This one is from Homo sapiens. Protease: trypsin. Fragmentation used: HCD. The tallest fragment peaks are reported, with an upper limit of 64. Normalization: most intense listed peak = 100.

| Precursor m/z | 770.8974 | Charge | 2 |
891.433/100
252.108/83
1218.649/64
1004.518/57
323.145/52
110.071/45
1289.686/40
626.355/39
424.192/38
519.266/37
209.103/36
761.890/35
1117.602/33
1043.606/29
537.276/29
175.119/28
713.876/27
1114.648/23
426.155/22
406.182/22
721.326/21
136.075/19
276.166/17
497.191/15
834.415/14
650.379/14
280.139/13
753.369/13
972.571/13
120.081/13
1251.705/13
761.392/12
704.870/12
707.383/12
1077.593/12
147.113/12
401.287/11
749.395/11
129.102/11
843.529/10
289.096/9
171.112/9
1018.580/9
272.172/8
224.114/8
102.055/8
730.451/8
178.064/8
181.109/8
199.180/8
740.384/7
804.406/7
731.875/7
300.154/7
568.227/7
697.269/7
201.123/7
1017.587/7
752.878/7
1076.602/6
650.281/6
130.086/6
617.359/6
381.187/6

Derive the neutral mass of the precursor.
Multiplying (m/z − 1.00728) by 2 gives a neutral mass of 1539.780 Da.

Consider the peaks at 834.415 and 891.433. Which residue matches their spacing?
Gap 57.018: glycine (G), residue mass 57.021.

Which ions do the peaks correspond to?
imm E (102.055), imm H (110.071), internal LG (171.112), y1 (175.119), internal HA-CO (181.109), internal HA (209.103), a2 (224.114), b2 (252.108), y2 (276.166), b3 (323.145), b4-H2O (406.182), b4 (424.192), b5-H2O (519.266), b5 (537.276), y13-H2O(2+) (704.870), b7 (707.383), y13(2+) (713.876), y6 (721.326), precursor-H2O(2+) (761.890), y7 (834.415), y8 (891.433), y9 (1004.518), y10 (1117.602), y11 (1218.649), y12 (1289.686)

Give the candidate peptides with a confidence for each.
[Carbamyl]-AHATLLGLANMETR
Estimated confidence: very high, 99%

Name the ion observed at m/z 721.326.
The ion observed at m/z 721.326 is y6. It represents the last 6 residues (ANMETR), charge 1+.

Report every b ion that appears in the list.
b2, b3, b4, b5 and b7.

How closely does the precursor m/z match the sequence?
Error -1.6 ppm vs. calculated m/z 770.8987.